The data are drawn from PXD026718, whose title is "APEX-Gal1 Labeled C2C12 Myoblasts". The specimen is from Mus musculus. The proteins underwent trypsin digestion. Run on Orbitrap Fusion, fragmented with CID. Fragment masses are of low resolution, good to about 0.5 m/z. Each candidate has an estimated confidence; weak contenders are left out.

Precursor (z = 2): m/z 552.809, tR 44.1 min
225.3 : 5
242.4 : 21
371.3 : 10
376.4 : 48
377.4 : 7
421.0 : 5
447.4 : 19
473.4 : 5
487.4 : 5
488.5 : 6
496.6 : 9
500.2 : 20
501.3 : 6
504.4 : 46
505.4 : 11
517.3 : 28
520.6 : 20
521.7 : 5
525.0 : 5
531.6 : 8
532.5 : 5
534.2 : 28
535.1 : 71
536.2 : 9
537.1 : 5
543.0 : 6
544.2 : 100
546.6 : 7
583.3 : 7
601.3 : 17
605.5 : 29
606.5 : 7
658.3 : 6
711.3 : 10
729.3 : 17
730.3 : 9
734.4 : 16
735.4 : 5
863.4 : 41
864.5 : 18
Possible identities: {"LQEETGAK(+229.16)": "secure"}
Bonds covered: 7 of 7; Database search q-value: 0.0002; Residues whose order the peaks leave open: none
Fragment ions:
225.3 : 5 b2-NH3
242.4 : 21 b2
371.3 : 10 b3
376.4 : 48 y1
377.4 : 7 y1 13C
421.0 : 5 ?
447.4 : 19 y2
473.4 : 5 ?
487.4 : 5 ?
488.5 : 6 ?
496.6 : 9 y7²⁺
500.2 : 20 b4
501.3 : 6 b4 13C
504.4 : 46 y3
505.4 : 11 y3 13C
517.3 : 28 ?
520.6 : 20 ?
521.7 : 5 ?
525.0 : 5 ?
531.6 : 8 ?
532.5 : 5 ?
534.2 : 28 ?
535.1 : 71 ?
536.2 : 9 ?
537.1 : 5 ?
543.0 : 6 ?
544.2 : 100 p-H2O²⁺
546.6 : 7 ?
583.3 : 7 b5-H2O
601.3 : 17 b5
605.5 : 29 y4
606.5 : 7 y4 13C
658.3 : 6 b6
711.3 : 10 b7-H2O
729.3 : 17 b7
730.3 : 9 b7 13C
734.4 : 16 y5
735.4 : 5 y5 13C
863.4 : 41 y6
864.5 : 18 y6 13C